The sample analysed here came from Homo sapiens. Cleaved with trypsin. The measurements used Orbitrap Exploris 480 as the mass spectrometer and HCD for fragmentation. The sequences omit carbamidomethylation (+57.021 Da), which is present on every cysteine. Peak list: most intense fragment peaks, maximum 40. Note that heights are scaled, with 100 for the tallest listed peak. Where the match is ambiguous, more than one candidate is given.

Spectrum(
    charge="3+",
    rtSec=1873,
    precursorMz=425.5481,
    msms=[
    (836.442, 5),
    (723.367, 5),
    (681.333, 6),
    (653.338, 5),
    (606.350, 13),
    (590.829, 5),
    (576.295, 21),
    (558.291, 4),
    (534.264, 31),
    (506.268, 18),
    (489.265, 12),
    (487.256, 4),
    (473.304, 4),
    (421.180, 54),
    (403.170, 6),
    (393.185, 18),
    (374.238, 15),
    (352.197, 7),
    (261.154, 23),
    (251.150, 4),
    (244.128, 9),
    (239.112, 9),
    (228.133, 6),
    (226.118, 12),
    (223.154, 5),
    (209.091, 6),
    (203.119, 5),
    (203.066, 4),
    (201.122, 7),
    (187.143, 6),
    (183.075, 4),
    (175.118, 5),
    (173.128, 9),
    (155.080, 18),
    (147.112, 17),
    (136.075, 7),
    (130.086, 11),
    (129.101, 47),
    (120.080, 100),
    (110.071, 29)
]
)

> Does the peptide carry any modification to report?
The answer is no.

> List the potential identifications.
1. EATHLFSDLNK (confident)

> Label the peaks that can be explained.
m/z 147.112: y1
m/z 261.154: y2
m/z 374.238: y3
m/z 489.265: y4
m/z 576.295: y5
m/z 723.367: y6
m/z 836.442: y7
m/z 487.256: y8^2
m/z 129.101: y1-H2O
m/z 130.086: y1-NH3
m/z 244.128: y2-NH3
m/z 558.291: y5-H2O
m/z 183.075: b2-H2O
m/z 421.180: b4-H2O
m/z 534.264: b5-H2O
m/z 681.333: b6-H2O
m/z 203.066: int(SD)
m/z 223.154: int(HL-CO)
m/z 228.133: int(LN)
m/z 239.112: int(TH)
m/z 251.150: int(HL)
m/z 352.197: int(THL)
m/z 110.071: imm(H)
m/z 120.080: imm(F)

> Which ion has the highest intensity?
The ion imm(F) accounts for m/z 120.080: the immonium ion of phenylalanine.

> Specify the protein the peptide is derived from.
DNA topoisomerase 2-binding protein 1 (TOPBP1, Q92547), residues 1433 to 1443.